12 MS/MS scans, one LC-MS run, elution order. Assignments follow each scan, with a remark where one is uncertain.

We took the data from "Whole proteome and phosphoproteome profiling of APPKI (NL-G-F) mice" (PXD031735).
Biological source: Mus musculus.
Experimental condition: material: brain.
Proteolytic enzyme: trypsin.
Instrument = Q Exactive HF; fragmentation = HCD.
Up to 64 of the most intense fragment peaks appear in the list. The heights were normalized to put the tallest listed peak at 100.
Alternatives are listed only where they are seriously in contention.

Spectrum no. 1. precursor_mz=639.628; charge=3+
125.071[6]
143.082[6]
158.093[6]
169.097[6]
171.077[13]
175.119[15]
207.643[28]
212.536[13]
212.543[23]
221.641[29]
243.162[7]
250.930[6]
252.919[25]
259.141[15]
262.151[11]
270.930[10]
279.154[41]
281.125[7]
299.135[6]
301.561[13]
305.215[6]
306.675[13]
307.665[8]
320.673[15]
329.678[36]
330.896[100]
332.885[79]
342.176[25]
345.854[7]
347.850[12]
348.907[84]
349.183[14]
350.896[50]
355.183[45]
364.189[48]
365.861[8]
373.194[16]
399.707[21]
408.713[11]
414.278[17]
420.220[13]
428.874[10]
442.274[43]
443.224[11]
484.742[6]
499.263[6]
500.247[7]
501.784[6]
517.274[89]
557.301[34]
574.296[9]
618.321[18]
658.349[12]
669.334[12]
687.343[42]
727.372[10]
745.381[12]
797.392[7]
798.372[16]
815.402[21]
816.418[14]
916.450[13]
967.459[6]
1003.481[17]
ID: (tmtpro)-HDTSASTQS(ph)TPASSR - fairly confident, 85%; (tmtpro)-HDTSASTQST(ph)PASSR - doubtful, 10%
Ion assignments (first sequence):
m/z 158.093: y1-NH3+
m/z 169.097: internal PA
m/z 175.119: y1+
m/z 221.641: b1++
m/z 259.141: y5++
m/z 262.151: y2+
m/z 279.154: b2++
m/z 305.215: cleaved tag
m/z 320.673: b3-H2O++
m/z 329.678: b3++
m/z 349.183: y3+
m/z 364.189: b4-H2O++
m/z 373.194: b4++
m/z 399.707: b5-H2O++
m/z 408.713: b5++
m/z 414.278: a1+
m/z 420.220: y4+
m/z 442.274: b1+
m/z 443.224: b6-H2O++
m/z 499.263: y5-H2O+
m/z 500.247: y5-NH3+
m/z 517.274: y5+
m/z 557.301: b2+
m/z 618.321: y6+
m/z 658.349: b3+
m/z 687.343: y7-H3PO4+
m/z 727.372: b4-H2O+
m/z 745.381: b4+
m/z 815.402: y8-H3PO4+
m/z 816.418: b5+
m/z 916.450: y9-H3PO4+
m/z 1003.481: y10-H3PO4+

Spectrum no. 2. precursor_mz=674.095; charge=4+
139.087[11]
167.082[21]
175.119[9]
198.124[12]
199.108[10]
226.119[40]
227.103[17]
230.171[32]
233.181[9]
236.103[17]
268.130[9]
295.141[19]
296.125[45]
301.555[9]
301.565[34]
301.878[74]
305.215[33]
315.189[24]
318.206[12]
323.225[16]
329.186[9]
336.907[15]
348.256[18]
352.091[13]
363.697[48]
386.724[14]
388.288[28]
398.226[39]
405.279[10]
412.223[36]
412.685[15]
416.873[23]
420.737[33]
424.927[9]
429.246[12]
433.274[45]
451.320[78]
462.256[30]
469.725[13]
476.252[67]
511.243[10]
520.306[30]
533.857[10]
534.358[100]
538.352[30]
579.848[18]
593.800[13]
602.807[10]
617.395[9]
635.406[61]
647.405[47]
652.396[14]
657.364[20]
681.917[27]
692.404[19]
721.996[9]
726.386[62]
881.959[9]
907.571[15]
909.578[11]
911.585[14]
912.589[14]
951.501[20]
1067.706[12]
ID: (tmtpro)-QSHS(ph)PQPSS(ph)PEPSK(tmtpro)K(tmtpro) - fairly confident, 95%
Ion assignments:
m/z 305.215: cleaved tag
m/z 329.186: b3++
m/z 352.091: internal PSS(ph)
m/z 363.697: b4-H3PO4++
m/z 405.279: a1+
m/z 412.223: b5-H3PO4++
m/z 412.685: b4++
m/z 433.274: b1+
m/z 451.320: y1+
m/z 476.252: b6-H3PO4++
m/z 520.306: b2+
m/z 534.358: y4++
m/z 617.395: internal PSK(tmtpro)
m/z 647.405: y6++
m/z 657.364: b3+
m/z 681.917: y7-H3PO4++
m/z 726.386: b4-H3PO4+
m/z 951.501: b6-H3PO4+
m/z 1067.706: y4+

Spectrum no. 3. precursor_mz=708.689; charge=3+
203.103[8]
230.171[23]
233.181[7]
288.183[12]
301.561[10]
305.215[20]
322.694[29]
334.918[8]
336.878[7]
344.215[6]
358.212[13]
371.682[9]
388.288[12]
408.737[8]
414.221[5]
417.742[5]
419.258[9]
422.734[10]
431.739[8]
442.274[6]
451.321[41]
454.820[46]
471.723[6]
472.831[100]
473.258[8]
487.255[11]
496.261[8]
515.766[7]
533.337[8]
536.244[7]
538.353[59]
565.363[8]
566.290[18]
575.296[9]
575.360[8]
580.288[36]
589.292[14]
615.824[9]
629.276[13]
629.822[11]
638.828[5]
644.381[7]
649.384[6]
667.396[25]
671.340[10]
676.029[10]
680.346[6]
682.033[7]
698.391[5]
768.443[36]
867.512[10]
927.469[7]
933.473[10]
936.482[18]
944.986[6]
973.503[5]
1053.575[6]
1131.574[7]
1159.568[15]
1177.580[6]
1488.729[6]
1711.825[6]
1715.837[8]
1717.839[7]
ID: (tmtpro)-NRS(ph)AEEGEVTESK(tmtpro) - confident, 99%
Ion assignments:
m/z 288.183: b2++
m/z 305.215: cleaved tag
m/z 322.694: b3-H3PO4++
m/z 358.212: b4-H3PO4++
m/z 371.682: b3++
m/z 419.258: b1+
m/z 422.734: b5-H3PO4++
m/z 451.321: y1+
m/z 471.723: b5++
m/z 487.255: b6-H3PO4++
m/z 515.766: b7-H3PO4++
m/z 536.244: b6++
m/z 538.353: y2+
m/z 575.360: b2+
m/z 580.288: b8-H3PO4++
m/z 629.276: b8++
m/z 629.822: b9-H3PO4++
m/z 644.381: b3-H3PO4+
m/z 649.384: y3-H2O+
m/z 667.396: y3+
m/z 676.029: prec-H3PO4+++
m/z 680.346: b10-H3PO4++
m/z 768.443: y4+
m/z 867.512: y5+
m/z 973.503: b6-H3PO4+
m/z 1053.575: y7+
m/z 1159.568: b8-H3PO4+
m/z 1488.729: b11-H3PO4+

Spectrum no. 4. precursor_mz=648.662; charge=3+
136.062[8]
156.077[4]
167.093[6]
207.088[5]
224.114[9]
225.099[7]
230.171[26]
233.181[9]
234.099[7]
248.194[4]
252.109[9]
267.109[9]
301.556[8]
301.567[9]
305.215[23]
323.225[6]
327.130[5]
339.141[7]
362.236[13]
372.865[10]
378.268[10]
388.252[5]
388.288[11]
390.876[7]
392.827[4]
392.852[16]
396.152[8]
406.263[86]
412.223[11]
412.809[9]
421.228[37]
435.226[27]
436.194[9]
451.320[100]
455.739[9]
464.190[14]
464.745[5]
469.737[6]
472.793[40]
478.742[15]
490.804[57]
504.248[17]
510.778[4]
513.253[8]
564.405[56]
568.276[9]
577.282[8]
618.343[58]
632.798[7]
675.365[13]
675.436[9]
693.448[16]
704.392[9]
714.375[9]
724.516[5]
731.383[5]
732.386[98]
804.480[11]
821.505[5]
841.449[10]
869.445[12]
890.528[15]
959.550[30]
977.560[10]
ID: (tmtpro)-TPDGGHSS(ph)QEIK(tmtpro) - fairly confident, 95%; (tmtpro)-TPDGGHS(ph)SQEIK(tmtpro) - doubtful, 5%
Ion assignments (first sequence):
m/z 207.088: internal HS-H2O
m/z 225.099: internal HS
m/z 252.109: internal GGH
m/z 305.215: cleaved tag
m/z 327.130: internal PDGG
m/z 339.141: internal GGHS
m/z 378.268: a1+
m/z 406.263: b1+
m/z 435.226: b6++
m/z 451.320: y1+
m/z 464.190: internal PDGGH
m/z 469.737: b7-H2O++
m/z 478.742: b7++
m/z 513.253: b8-H3PO4++
m/z 564.405: y2+
m/z 577.282: b9-H3PO4++
m/z 618.343: b3+
m/z 675.365: b4+
m/z 675.436: y3-H2O+
m/z 693.448: y3+
m/z 704.392: a5+
m/z 714.375: b5-H2O+
m/z 732.386: b5+
m/z 804.480: y4-NH3+
m/z 821.505: y4+
m/z 841.449: a6+
m/z 869.445: b6+
m/z 890.528: y5-H3PO4+
m/z 977.560: y6-H3PO4+

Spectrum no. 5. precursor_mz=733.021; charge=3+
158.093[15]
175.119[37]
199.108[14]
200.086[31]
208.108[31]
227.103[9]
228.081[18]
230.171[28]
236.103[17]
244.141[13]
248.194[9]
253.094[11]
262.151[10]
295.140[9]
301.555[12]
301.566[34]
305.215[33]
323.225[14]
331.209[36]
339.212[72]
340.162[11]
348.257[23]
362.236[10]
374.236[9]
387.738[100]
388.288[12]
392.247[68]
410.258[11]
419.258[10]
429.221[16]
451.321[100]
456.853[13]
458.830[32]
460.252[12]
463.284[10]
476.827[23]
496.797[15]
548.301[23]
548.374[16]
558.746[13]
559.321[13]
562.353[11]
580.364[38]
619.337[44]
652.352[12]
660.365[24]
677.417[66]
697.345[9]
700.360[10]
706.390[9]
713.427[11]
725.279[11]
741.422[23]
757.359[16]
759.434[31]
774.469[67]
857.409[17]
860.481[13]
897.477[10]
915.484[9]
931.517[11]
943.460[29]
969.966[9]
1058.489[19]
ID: (tmtpro)-GTS(ph)QVSS(ph)PSQPPEK(tmtpro) - leaning, 80%; (tmtpro)-GTS(ph)QVS(ph)SPSQPPEK(tmtpro) - doubtful, 10%; (tmtpro)-GTS(ph)QVSSPS(ph)QPPEK(tmtpro) - doubtful, 5%
Ion assignments (first sequence):
m/z 305.215: cleaved tag
m/z 339.212: y3++
m/z 362.236: b1+
m/z 387.738: y4++
m/z 451.321: y1+
m/z 463.284: b2+
m/z 562.353: y2-H2O+
m/z 580.364: y2+
m/z 660.365: b4-H3PO4+
m/z 677.417: y3+
m/z 700.360: prec-H3PO4+++
m/z 759.434: b5-H3PO4+
m/z 774.469: y4+
m/z 857.409: b5+

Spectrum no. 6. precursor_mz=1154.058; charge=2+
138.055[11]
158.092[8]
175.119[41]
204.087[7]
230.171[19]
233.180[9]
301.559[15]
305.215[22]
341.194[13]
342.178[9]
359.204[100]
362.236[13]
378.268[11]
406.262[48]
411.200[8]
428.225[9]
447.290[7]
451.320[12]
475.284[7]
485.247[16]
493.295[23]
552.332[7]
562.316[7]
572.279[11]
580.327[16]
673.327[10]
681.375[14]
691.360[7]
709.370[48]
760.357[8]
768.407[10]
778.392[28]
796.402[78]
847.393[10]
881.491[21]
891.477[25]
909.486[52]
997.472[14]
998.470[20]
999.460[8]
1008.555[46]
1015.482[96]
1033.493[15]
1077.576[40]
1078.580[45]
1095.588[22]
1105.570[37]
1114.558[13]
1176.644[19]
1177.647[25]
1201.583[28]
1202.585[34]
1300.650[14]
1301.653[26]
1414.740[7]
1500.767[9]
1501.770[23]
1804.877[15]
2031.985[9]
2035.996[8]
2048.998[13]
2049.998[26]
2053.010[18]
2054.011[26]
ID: (tmtpro)-TSSESIVSVPASSTSGS(ph)PSR - confident, 98%
Ion assignments:
m/z 158.092: y1-NH3+
m/z 175.119: y1+
m/z 305.215: cleaved tag
m/z 341.194: y3-H2O+
m/z 342.178: y3-NH3+
m/z 359.204: y3+
m/z 378.268: a1+
m/z 406.262: b1+
m/z 428.225: y4-H3PO4+
m/z 475.284: b2-H2O+
m/z 485.247: y5-H3PO4+
m/z 493.295: b2+
m/z 552.332: a3+
m/z 562.316: b3-H2O+
m/z 572.279: y6-H3PO4+
m/z 580.327: b3+
m/z 673.327: y7-H3PO4+
m/z 681.375: a4+
m/z 691.360: b4-H2O+
m/z 709.370: b4+
m/z 760.357: y8-H3PO4+
m/z 768.407: a5+
m/z 778.392: b5-H2O+
m/z 796.402: b5+
m/z 847.393: y9-H3PO4+
m/z 881.491: a6+
m/z 891.477: b6-H2O+
m/z 909.486: b6+
m/z 1008.555: b7+
m/z 1015.482: y11-H3PO4+
m/z 1077.576: b8-H2O+
m/z 1078.580: b8-H2O+ isotope
m/z 1095.588: b8+
m/z 1114.558: y12-H3PO4+
m/z 1176.644: b9-H2O+
m/z 1177.647: b9-H2O+ isotope
m/z 1201.583: y13-H3PO4+
m/z 1202.585: y13-H3PO4+ isotope
m/z 1300.650: y14-H3PO4+
m/z 1500.767: y16-H3PO4+

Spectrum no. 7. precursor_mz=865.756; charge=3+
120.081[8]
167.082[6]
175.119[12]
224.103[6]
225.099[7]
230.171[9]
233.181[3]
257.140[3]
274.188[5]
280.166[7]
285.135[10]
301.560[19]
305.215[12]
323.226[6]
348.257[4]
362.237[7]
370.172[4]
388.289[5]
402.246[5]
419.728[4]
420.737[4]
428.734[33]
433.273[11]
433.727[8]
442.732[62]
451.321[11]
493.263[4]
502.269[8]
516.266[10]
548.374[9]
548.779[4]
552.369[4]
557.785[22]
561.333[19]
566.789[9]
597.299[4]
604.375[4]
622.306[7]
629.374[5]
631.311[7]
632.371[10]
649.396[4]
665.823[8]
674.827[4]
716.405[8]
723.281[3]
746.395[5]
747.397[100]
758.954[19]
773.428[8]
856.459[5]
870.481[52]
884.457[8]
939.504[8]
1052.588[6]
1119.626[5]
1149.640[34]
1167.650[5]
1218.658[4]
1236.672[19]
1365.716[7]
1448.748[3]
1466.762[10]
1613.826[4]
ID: (tmtpro)-GAQADHFTESPLS(ph)PGSQVQVR - fairly confident, 95%
Ion assignments:
m/z 120.081: imm F
m/z 175.119: y1+
m/z 257.140: internal HF-CO
m/z 274.188: y2+
m/z 285.135: internal HF
m/z 305.215: cleaved tag
m/z 362.237: b1+
m/z 370.172: internal PGSQ
m/z 402.246: y3+
m/z 433.273: b2+
m/z 433.727: b6-H2O++
m/z 442.732: b6++
m/z 516.266: b7++
m/z 557.785: b8-H2O++
m/z 561.333: b3+
m/z 566.789: b8++
m/z 597.299: internal PGSQVQ
m/z 604.375: a4+
m/z 622.306: b9-H2O++
m/z 629.374: y5+
m/z 631.311: b9++
m/z 632.371: b4+
m/z 665.823: b10-H2O++
m/z 674.827: b10++
m/z 716.405: y6+
m/z 747.397: b5+
m/z 773.428: y7+
m/z 856.459: a6+
m/z 870.481: y8+
m/z 884.457: b6+
m/z 939.504: y9-H3PO4+
m/z 1052.588: y10-H3PO4+
m/z 1149.640: y11-H3PO4+
m/z 1236.672: y12-H3PO4+
m/z 1365.716: y13-H3PO4+
m/z 1466.762: y14-H3PO4+
m/z 1613.826: y15-H3PO4+

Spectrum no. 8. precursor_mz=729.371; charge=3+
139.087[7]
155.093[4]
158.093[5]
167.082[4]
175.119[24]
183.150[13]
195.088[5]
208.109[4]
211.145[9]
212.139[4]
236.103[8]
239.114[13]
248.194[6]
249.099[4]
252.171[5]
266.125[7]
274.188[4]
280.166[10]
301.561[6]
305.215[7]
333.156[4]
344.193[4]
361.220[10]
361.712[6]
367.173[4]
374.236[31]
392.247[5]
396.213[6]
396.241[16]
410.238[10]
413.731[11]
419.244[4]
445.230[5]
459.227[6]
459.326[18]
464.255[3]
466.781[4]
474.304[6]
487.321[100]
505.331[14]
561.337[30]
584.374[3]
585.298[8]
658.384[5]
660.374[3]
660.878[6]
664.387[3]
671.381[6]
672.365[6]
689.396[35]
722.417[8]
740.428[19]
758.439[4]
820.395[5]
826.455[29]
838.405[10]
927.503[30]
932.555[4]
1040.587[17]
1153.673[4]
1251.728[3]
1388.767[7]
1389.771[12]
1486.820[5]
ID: (tmtpro)-SLPS(ph)S(ph)PLLTHQSISVR - leaning, 80%; (tmtpro)-S(ph)LPSS(ph)PLLTHQSISVR - doubtful, 15%
Ion assignments (first sequence):
m/z 158.093: y1-NH3+
m/z 175.119: y1+
m/z 183.150: internal LP-CO
m/z 211.145: internal LP
m/z 239.114: internal TH
m/z 266.125: internal HQ
m/z 274.188: y2+
m/z 305.215: cleaved tag
m/z 344.193: y3-NH3+
m/z 361.220: y3+
m/z 367.173: internal THQ
m/z 392.247: b1+
m/z 413.731: y7++
m/z 464.255: y8++
m/z 474.304: y4+
m/z 487.321: b2-H2O+
m/z 505.331: b2+
m/z 561.337: y5+
m/z 584.374: b3-H2O+
m/z 660.374: y12-H3PO4++
m/z 671.381: y6-H2O+
m/z 672.365: y6-NH3+
m/z 689.396: y6+
m/z 826.455: y7+
m/z 838.405: b5-H3PO4+
m/z 927.503: y8+
m/z 1040.587: y9+
m/z 1153.673: y10+

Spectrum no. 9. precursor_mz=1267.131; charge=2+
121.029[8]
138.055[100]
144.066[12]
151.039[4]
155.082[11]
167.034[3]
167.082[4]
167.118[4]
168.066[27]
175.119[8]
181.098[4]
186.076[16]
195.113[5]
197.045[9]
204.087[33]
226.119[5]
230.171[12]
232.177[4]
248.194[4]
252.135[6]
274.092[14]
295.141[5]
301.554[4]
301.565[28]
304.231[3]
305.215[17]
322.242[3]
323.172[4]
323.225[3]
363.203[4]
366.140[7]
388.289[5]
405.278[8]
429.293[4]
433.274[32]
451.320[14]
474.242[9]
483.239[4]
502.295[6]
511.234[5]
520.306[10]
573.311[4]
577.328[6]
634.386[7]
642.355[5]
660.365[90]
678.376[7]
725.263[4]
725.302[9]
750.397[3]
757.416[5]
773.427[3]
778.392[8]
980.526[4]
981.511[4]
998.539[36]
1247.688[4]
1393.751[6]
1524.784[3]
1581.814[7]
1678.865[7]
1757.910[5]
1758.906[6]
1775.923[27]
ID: (tmtpro)-QSGT(ph)PPGMGAPGIPGASIVGGAGGR - confident, 99%
Ion assignments:
m/z 155.082: internal PG
m/z 167.118: internal PP-CO
m/z 175.119: y1+
m/z 195.113: internal PP
m/z 226.119: internal GAP
m/z 252.135: internal PPG
m/z 305.215: cleaved tag
m/z 405.278: a1+
m/z 433.274: b1+
m/z 474.242: y6+
m/z 502.295: b2-H2O+
m/z 511.234: internal PPGMGA
m/z 520.306: b2+
m/z 573.311: y7+
m/z 577.328: b3+
m/z 660.365: b4-H3PO4+
m/z 757.416: b5-H3PO4+
m/z 773.427: y9+
m/z 980.526: y12-H2O+
m/z 981.511: y12-NH3+
m/z 998.539: y12+
m/z 1247.688: y15-H2O+
m/z 1393.751: y17+
m/z 1524.784: y18+
m/z 1581.814: y19+
m/z 1678.865: y20+
m/z 1757.910: y21-H2O+
m/z 1758.906: y21-NH3+
m/z 1775.923: y21+

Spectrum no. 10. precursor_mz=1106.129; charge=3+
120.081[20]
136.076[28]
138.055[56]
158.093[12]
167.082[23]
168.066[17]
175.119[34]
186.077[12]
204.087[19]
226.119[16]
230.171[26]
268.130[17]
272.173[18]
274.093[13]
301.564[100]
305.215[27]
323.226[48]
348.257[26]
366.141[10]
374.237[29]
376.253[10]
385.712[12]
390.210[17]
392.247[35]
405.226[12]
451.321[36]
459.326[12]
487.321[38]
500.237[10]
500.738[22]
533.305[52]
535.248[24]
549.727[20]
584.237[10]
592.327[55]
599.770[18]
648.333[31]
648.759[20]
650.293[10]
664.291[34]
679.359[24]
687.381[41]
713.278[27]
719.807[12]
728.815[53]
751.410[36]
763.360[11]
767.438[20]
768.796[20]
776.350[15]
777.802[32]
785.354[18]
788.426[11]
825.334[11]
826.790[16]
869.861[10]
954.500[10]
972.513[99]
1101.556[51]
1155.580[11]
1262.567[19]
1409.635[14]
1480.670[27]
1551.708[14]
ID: [+304.2071]-ATDSHS[+79.9663]DS[+79.9663]EEELAAFC[+58.0055]PQLDDSTVAR - fairly confident, 85%
Ion assignments:
m/z 120.081: imm F
m/z 158.093: y1-NH3+
m/z 175.119: y1+
m/z 305.215: cleaved tag
m/z 348.257: a1+
m/z 376.253: b1+
m/z 500.738: b7-H3PO4++
m/z 533.305: y5+
m/z 549.727: b7++
m/z 584.237: b8-H3PO4++
m/z 592.327: b3+
m/z 648.333: y6+
m/z 648.759: b9-H3PO4++
m/z 679.359: b4+
m/z 713.278: b10-H3PO4++
m/z 763.360: y7+
m/z 777.802: b11-H3PO4++
m/z 826.790: b11++
m/z 869.861: b13-H3PO4++
m/z 1101.556: y10+
m/z 1262.567: y11+
m/z 1409.635: y12+
m/z 1480.670: y13+
m/z 1551.708: y14+

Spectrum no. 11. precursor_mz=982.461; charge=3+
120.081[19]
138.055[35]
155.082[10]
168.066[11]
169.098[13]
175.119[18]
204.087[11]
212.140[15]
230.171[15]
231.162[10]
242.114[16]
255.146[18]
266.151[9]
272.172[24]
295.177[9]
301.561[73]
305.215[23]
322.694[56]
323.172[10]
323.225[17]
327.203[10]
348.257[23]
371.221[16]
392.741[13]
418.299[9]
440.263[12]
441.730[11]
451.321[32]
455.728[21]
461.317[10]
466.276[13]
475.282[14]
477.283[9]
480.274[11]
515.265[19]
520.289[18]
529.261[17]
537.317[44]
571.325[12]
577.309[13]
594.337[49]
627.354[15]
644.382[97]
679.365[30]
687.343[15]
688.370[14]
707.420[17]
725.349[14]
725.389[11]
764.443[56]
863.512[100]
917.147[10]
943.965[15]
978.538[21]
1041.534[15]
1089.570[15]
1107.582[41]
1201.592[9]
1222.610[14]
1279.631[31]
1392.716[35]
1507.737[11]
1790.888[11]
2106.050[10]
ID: (tmtpro)-RNS(ph)PAFLST(ph)DLGDEDVGLGPPAPR - tentative, 50%; (tmtpro)-RNS(ph)PAFLS(ph)TDLGDEDVGLGPPAPR - tentative, 45%
Ion assignments (first sequence):
m/z 120.081: imm F
m/z 155.082: internal GP
m/z 169.098: internal PA
m/z 175.119: y1+
m/z 231.162: b1++
m/z 255.146: y2-NH3+
m/z 266.151: internal PPA
m/z 272.172: y2+
m/z 305.215: cleaved tag
m/z 322.694: b3-H3PO4++
m/z 323.172: internal GPPA
m/z 327.203: internal VGLG
m/z 371.221: b4-H3PO4++
m/z 440.263: y4+
m/z 455.728: b5++
m/z 461.317: b1+
m/z 480.274: b6-H3PO4++
m/z 520.289: y5-NH3+
m/z 529.261: b6++
m/z 537.317: y5+
m/z 577.309: y6-NH3+
m/z 594.337: y6+
m/z 644.382: b3-H3PO4+
m/z 707.420: y7+
m/z 764.443: y8+
m/z 863.512: y9+
m/z 978.538: y10+
m/z 1089.570: y11-H2O+
m/z 1107.582: y11+
m/z 1222.610: y12+
m/z 1279.631: y13+
m/z 1392.716: y14+
m/z 1507.737: y15+
m/z 1790.888: y18-H3PO4+
m/z 2106.050: y21-H3PO4+

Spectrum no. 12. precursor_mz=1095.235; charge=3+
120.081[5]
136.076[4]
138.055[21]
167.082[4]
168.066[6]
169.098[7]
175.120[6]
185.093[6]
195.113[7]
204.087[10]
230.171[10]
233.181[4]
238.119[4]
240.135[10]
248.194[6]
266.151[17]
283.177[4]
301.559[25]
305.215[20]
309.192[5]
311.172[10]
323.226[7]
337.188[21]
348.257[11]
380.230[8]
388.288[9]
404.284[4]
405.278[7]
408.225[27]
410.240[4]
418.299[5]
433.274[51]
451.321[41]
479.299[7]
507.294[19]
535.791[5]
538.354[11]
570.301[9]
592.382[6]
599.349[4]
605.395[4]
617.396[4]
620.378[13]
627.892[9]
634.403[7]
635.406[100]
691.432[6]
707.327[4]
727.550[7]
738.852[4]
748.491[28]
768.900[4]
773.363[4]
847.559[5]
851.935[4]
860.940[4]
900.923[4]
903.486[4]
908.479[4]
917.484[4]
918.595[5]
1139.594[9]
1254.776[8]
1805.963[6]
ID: (tmtpro)-QPS(ph)WERS(ph)PAASAPSLPPAAAVLPSK(tmtpro) - fairly confident, 85%
Ion assignments:
m/z 167.082: internal PS-H2O
m/z 169.098: internal PA
m/z 185.093: internal PS
m/z 195.113: internal PP
m/z 240.135: internal PAA
m/z 266.151: internal PPA
m/z 305.215: cleaved tag
m/z 311.172: internal PAAA
m/z 337.188: internal PPAA
m/z 405.278: a1+
m/z 408.225: internal PPAAA
m/z 410.240: internal PAAAV
m/z 433.274: b1+
m/z 451.321: y1+
m/z 507.294: internal PPAAAV
m/z 535.791: b6-H3PO4++
m/z 538.354: y2+
m/z 599.349: b3-H3PO4+
m/z 617.396: y3-H2O+
m/z 627.892: y10++
m/z 635.406: y3+
m/z 738.852: b10-H3PO4++
m/z 748.491: y4+
m/z 847.559: y5+
m/z 918.595: y6+
m/z 1254.776: y10+